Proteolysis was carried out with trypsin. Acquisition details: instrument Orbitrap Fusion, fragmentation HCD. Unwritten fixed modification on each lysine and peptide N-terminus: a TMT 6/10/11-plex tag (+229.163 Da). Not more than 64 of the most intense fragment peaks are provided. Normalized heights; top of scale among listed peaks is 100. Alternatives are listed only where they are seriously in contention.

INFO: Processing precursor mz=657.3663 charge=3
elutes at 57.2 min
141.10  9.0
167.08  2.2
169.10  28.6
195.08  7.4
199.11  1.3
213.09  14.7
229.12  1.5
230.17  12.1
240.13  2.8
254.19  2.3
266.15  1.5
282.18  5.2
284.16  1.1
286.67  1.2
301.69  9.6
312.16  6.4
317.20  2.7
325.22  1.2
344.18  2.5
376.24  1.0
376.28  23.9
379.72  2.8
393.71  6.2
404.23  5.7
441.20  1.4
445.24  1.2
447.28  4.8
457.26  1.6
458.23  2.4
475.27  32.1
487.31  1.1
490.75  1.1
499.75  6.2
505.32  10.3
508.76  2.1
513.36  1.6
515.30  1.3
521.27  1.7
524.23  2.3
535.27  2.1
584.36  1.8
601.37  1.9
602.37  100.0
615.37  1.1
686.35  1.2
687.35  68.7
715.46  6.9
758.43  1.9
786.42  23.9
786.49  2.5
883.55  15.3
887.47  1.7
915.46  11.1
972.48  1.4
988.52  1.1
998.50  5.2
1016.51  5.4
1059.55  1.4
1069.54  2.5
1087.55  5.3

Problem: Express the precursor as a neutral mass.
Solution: It comes to 1969.077 Da, via (m/z − 1.00728) × 3.

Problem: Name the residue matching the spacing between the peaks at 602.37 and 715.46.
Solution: The gap is 113.09, which matches leucine or isoleucine (L/I), residue mass 113.08.

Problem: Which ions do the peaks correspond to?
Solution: 141.10 (int. AP-CO), 169.10 (int. AP), 213.09 (int. PD), 229.12 (int. VE), 230.17 (cleaved tag), 240.13 (int. APA), 282.18 (int. PAI), 301.69 (y3++), 312.16 (int. PDV), 317.20 (b1), 376.24 (a2), 376.28 (y1), 404.23 (b2), 441.20 (int. PDVE), 447.28 (a3), 457.26 (b3-H2O), 475.27 (b3), 487.31 (y2-H2O), 505.32 (y2), 584.36 (y3-H2O), 602.37 (y3), 687.35 (b5), 715.46 (y4), 758.43 (a6), 786.42 (b6), 786.49 (y5), 883.55 (y6), 887.47 (a7), 915.46 (b7), 988.52 (a8), 998.50 (b8-H2O), 1016.51 (b8), 1059.55 (a9), 1069.54 (b9-H2O), 1087.55 (b9)

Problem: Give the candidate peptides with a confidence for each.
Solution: SSAPDVETAPAIPEK (near certain, 99%)

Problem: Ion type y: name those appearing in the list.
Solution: y1, y2, y3, y4, y5 and y6.